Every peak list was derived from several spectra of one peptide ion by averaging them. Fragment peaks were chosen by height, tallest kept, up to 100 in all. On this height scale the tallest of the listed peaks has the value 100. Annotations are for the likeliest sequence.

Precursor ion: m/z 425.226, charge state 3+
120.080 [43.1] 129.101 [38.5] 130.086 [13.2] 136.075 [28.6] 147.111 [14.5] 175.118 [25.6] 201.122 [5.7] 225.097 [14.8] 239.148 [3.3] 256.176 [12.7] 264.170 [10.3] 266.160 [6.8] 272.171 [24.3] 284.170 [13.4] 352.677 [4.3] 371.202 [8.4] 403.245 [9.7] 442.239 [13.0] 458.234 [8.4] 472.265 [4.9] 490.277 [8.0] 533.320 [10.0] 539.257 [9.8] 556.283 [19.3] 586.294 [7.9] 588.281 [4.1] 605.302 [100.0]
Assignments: [(147.111, "y1"), (284.170, "y2"), (371.202, "y3"), (442.239, "y4"), (556.283, "y5"), (256.176, "b2"), (403.245, "b3"), (490.277, "b4"), (605.302, "b5"), (129.101, "y1-H2O"), (130.086, "y1-NH3"), (266.160, "y2-H2O"), (539.257, "y5-NH3"), (239.148, "b2-NH3"), (120.080, "b2-NH3 2+"), (472.265, "b4-H2O"), (588.281, "b5-NH3"), (225.097, "internal SH")]
Likeliest peptide: RVFSDINASHK (0.99)
Modified residues: none | Formula: C55H88N18O17 | Monoisotopic mass: 1272.6575 Da | Bond coverage: 9 of 10 | Protein match: Serpin B7 (SERPINB7, O75635) | Taxon: Homo sapiens

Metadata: The sample is from Homo sapiens. Fragmentation mode: HCD.